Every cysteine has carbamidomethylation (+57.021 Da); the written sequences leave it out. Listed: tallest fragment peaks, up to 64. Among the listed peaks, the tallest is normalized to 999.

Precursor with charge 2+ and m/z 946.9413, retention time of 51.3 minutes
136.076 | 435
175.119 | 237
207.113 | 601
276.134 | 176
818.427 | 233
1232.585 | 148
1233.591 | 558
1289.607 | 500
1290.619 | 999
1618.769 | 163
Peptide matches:
#1 FQNDVGPEGAIYAGSPDR (confidence 60%)
Neutral mass: 1891.868 Da
Marked peaks:
m/z 136.08: immonium Y
m/z 175.12: y1
m/z 276.13: b2
m/z 1232.59: y12
m/z 1289.61: y13

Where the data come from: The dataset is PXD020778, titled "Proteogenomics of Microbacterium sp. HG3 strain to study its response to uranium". The sample was taken from Microbacterium sp. Conditions of this sample: strain: HG3. For digestion, trypsin was used. Tandem mass spectra were obtained on Q Exactive HF.